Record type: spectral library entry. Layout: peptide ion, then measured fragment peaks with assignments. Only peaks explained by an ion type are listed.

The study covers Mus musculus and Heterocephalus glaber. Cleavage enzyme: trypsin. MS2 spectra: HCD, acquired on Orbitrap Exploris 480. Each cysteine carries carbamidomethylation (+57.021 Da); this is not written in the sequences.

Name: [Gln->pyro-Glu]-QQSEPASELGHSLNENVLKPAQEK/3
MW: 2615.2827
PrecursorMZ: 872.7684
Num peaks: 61
129.102 13 y1-H2O
141.102 5 PA-CO internal
147.113 5 y1
169.098 7 PA internal
189.087 5 SE-CO internal
199.071 28 SE-H2O internal
212.104 5 a2
217.082 25 SE internal
222.088 5 b2-H2O
240.098 30 b2
256.130 5 PAS internal
276.156 3 y2
297.157 6 PAQ internal
299.135 4 a3
309.120 25 b3-H2O
310.109 5 b3-NH3
314.135 5 SEP internal
327.130 47 b3
385.172 8 SEPA internal
387.188 4 y3-NH3
404.215 6 y3
426.200 9 PAQE internal
428.179 5 a4
438.162 25 b4-H2O
444.208 3 SLNE internal
456.174 13 b4
475.252 5 y4
498.258 5 PASEL internal
513.804 5 y9 2+
535.213 4 b5-H2O
536.204 3 b5-NH3
553.228 5 b5
554.296 7 y5-H2O
555.283 6 y5-NH3
572.304 100 y5
624.265 5 b6
700.398 22 y6
735.398 4 y13 2+
803.923 8 y14 2+
813.484 23 y7
823.932 3 y15-NH3 2+
832.443 16 y15 2+
888.987 14 y16 2+
912.547 7 y8
944.498 3 y17-H2O 2+
953.504 5 y17 2+
954.008 8 y17 2+ isotope
988.519 6 y18-NH3 2+
997.022 23 y18 2+
1023.543 3 y19-H2O 2+
1024.027 4 y19-NH3 2+
1026.591 8 y9
1032.535 10 y19 2+
1033.042 16 y19 2+ isotope
1072.567 19 y20-NH3 2+
1081.075 68 y20 2+
1189.110 5 y22 2+
1269.668 7 y11
1382.759 4 y12
1469.819 7 y13
1589.832 9 y14-NH3
Reliability: 0.99

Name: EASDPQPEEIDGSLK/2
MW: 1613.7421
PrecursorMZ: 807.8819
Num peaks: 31
129.103 3 y1-H2O
173.093 8 a2
175.071 3 SD-CO internal
183.077 10 b2-H2O
185.055 3 SD-H2O internal
198.125 6 PQ-CO internal
201.088 7 b2
203.067 4 SD internal
226.119 39 PQ internal
270.109 7 b3-H2O
341.147 3 DPQ internal
355.164 3 QPE internal
385.137 8 b4-H2O
403.147 8 b4
404.250 12 y4
469.232 3 PEEI internal
494.252 5 y9 2+
500.199 3 b5
519.278 8 y5
581.258 4 PQPEE internal
598.293 5 y11-NH3 2+
606.809 11 y11 2+
628.265 4 b6
632.358 5 y6
761.402 7 y7
890.442 4 y8
969.484 7 y9-H2O
987.499 100 y9
1098.540 6 y10-NH3
1212.613 31 y11
1327.649 3 y12
Reliability: 0.99

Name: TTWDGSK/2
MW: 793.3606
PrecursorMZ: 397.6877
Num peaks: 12
129.102 37 y1-H2O
130.086 72 y1-NH3
147.113 29 y1
159.092 24 imm W
175.108 56 a2
203.104 20 b2
288.128 11 y5-NH3 2+
291.167 72 y3
406.194 64 y4
575.251 19 y5-NH3
592.273 100 y5
693.323 38 y6
Reliability: 0.99

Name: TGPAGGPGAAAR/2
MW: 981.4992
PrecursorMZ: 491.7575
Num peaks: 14
141.103 13 PA-CO internal
155.082 7 GP internal
169.098 10 PA internal
175.120 11 y1
226.119 12 GPA internal
256.130 8 b3
283.141 12 GPAG internal
412.724 66 y10 2+
441.231 23 y11 2+
542.305 36 y6
599.327 36 y7
656.346 100 y8
727.388 54 y9
824.443 8 y10
Reliability: 0.99

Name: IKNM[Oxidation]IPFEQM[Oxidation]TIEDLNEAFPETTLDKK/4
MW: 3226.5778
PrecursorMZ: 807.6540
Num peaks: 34
120.081 31 imm F
129.103 19 y1-H2O
147.112 5 y1
187.144 5 TI-CO internal
215.141 5 TI internal
244.093 9 NE internal
245.128 6 PF internal
249.093 5 M[Oxidation]T internal
262.087 10 NM[Oxidation] internal
275.208 13 y2
315.129 7 NEA internal
374.171 7 PFE internal
375.171 12 NM[Oxidation]I internal
390.233 6 y3
457.254 5 y8-H2O 2+
466.260 36 y8 2+
502.230 11 PFEQ internal
503.264 14 b4
539.795 8 y9 2+
552.354 7 b5-CH4SO
599.319 6 b5-NH3
616.350 35 b5
657.310 9 PETTLD internal
705.416 11 y6
834.466 6 y7
860.478 11 b7
875.430 12 y15 2+
931.513 100 y8
931.980 8 y16 2+
989.508 10 b8
1078.578 29 y9
1117.553 7 b9
1149.618 19 y10
1392.709 8 y12
Reliability: 0.99